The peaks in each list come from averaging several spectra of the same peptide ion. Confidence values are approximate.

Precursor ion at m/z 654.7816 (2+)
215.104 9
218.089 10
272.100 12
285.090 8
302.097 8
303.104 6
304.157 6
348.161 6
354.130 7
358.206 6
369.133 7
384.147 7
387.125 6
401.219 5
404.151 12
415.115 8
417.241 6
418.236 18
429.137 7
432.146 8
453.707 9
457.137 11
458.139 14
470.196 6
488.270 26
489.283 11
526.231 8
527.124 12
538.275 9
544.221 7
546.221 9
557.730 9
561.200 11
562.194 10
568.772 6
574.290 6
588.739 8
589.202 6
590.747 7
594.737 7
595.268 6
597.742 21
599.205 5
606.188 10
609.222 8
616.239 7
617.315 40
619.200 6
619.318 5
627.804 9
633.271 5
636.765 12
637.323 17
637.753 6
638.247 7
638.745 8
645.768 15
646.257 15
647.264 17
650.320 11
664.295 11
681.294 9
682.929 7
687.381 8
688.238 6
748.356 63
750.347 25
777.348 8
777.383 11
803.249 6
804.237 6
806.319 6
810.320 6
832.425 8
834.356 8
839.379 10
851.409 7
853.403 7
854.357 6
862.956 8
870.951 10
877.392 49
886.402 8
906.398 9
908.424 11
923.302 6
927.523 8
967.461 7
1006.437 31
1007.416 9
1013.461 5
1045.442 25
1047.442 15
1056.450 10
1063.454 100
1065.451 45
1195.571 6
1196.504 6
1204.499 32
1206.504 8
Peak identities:
218.089,a2
285.090,b3-H2O
303.104,b3
304.157,y2
404.151,a4
415.115,b4-NH3
417.241,y3
432.146,b4
488.270,y4
561.200,b5
588.739,y10-H2O^2
597.742,y10^2
617.315,y5
645.768,parent-H2O^2
646.257,parent-NH3^2
748.356,y6
803.249,b7-H2O
804.237,b7-NH3
877.392,y7
1006.437,y8
1045.442,y9-H2O
1063.454,y9
Peptide call: NMGEEMEALER
Posterior probability: 99%
Order taken from the database: E10-R11

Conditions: This sample is of Zea mays origin. Tandem mass spectra were obtained by CID.